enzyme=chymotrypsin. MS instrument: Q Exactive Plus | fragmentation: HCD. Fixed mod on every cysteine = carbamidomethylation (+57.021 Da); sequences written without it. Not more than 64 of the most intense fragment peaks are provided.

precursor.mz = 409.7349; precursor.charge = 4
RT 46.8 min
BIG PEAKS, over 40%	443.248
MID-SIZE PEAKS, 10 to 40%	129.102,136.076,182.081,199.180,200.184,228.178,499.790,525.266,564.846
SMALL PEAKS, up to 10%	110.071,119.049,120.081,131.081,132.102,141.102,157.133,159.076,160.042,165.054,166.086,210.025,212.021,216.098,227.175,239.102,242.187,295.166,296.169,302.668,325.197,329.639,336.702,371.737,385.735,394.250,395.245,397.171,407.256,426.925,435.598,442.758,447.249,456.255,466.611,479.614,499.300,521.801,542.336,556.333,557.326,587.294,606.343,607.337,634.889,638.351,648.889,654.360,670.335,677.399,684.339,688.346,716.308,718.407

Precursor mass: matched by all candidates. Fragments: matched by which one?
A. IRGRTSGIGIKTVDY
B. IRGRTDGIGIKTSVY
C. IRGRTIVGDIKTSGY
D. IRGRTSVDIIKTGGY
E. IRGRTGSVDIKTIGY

Choose D, IRGRTSVDIIKTGGY. A count of matched b and y ions gives 2 for A, 2 for B, 4 for C, 10 for D and 4 for E.

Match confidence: 99%
Peak annotations: 443.248 is b8²⁺, 136.076 is immonium Y, 199.180 is int(II-CO), 525.266 is y5, 499.790 is b9²⁺, 182.081 is y1, 227.175 is int(II), 556.333 is b10²⁺, 638.351 is y6, 159.076 is int(TG), 385.735 is b7²⁺, 239.102 is y2, 131.081 is int(TG-CO), 397.171 is y4, 242.187 is int(IK), 216.098 is int(TGG), 466.611 is b13³⁺